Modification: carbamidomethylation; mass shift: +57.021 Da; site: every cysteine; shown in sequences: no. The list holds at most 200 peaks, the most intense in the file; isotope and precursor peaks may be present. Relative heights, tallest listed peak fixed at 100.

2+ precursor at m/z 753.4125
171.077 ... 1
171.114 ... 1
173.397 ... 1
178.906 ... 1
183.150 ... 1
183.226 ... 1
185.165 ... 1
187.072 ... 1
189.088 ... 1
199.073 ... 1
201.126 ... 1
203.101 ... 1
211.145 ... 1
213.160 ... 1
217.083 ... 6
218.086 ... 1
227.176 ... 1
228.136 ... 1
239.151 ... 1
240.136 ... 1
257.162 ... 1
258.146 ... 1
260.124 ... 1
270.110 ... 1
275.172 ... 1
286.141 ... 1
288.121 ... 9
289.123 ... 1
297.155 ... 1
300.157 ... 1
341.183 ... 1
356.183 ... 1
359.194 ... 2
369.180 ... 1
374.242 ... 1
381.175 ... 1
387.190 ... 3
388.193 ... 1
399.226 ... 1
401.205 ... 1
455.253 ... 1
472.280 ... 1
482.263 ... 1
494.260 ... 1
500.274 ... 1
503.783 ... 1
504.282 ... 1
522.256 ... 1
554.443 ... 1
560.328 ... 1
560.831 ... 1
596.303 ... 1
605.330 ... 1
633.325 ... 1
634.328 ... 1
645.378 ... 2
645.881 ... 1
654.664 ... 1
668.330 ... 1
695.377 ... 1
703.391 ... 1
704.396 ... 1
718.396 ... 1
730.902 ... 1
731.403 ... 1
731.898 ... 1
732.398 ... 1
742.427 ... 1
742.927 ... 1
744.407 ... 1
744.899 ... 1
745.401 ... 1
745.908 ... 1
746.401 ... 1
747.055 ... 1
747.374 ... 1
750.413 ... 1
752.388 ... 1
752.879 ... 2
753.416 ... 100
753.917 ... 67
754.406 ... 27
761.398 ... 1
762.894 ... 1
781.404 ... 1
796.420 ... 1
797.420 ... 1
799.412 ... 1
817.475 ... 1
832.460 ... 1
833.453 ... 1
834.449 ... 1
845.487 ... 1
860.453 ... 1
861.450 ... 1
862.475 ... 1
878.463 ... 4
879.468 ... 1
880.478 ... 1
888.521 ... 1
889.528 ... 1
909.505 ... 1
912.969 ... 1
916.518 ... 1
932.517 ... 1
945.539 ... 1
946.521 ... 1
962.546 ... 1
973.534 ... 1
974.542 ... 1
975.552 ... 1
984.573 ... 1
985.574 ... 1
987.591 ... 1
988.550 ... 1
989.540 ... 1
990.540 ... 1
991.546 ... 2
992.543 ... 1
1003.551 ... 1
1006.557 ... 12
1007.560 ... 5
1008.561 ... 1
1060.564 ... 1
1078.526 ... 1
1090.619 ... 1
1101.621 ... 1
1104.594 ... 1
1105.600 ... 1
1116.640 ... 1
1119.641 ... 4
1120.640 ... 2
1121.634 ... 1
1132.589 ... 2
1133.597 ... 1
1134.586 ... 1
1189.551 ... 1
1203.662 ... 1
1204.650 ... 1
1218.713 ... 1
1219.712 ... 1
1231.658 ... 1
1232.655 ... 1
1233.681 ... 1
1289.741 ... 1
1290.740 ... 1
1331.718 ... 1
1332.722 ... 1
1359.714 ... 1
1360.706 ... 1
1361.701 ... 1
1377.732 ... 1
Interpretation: TDAVLPLTVAEVQK and a sodium ion in place of a proton (+21.982 Da), position not fixed by the fragments [good]
Fragment annotation: 275.172 -> y2+, 374.242 -> y3+, 596.303 -> y5+, 695.377 -> y6+, 796.420 -> y7+, 909.505 -> y8+, 455.253 -> y8++, 1006.557 -> y9+, 503.783 -> y9++, 1119.641 -> y10+, 560.328 -> y10++, 1218.713 -> y11+, 1289.741 -> y12+, 645.378 -> y12++, 217.083 -> b2+, 288.121 -> b3+, 387.190 -> b4+, 500.274 -> b5+, 1132.589 -> b11+, 1231.658 -> b12+, 1359.714 -> b13+, 257.162 -> y2-H2O+, 258.146 -> y2-NH3+, 988.550 -> y9-H2O+, 989.540 -> y9-NH3+, 199.073 -> b2-H2O+, 270.110 -> b3-H2O+, 369.180 -> b4-H2O+, 482.263 -> b5-H2O+, 189.088 -> a2+, 260.124 -> a3+, 359.194 -> a4+, 472.280 -> a5+, 1104.594 -> a11+, 1203.662 -> a12+, 1331.718 -> a13+, 744.407 -> parent-H2O++, 744.899 -> parent-NH3++, 753.416 -> parent++, 171.114 -> AV internal, 183.150 -> LP-CO internal, 185.165 -> VL-CO internal, 187.072 -> DA internal, 201.126 -> TV internal, 211.145 -> LP internal, 213.160 -> VL internal, 228.136 -> VQ internal, 286.141 -> DAV internal, 399.226 -> DAVL internal, 633.325 -> PLTVAE(+21.98) internal, 218.086 -> b2+ 13C, 289.123 -> b3+ 13C, 388.193 -> b4+ 13C, 504.282 -> y9++ 13C, 560.831 -> y10++ 13C, 634.328 -> PLTVAE(+21.98) internal 13C, 645.881 -> y12++ 13C, 745.401 -> parent-NH3++ 13C, 745.908 -> parent-NH3++ 13C2, 753.917 -> parent++ 13C, 797.420 -> y7+ 13C, 990.540 -> y9-NH3+ 13C, 1007.560 -> y9+ 13C, 1008.561 -> y9+ 13C2, 1105.600 -> a11+ 13C, 1120.640 -> y10+ 13C, 1121.634 -> y10+ 13C2, 1133.597 -> b11+ 13C, 1219.712 -> y11+ 13C, 1232.655 -> b12+ 13C, 1290.740 -> y12+ 13C, 1332.722 -> a13+ 13C, 1360.706 -> b13+ 13C, 1361.701 -> b13+ 13C2

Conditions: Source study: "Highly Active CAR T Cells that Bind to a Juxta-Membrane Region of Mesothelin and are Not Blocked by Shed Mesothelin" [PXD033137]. The origin of the sample is Homo sapiens. Experimental condition: material: ascites fluid; extract: anti-mesothelin immunoaffinity purified shed mesothelin, trypsin digest; fraction: fraction 3. Proteins were digested with trypsin. The experiment used Orbitrap Fusion as its mass spectrometer.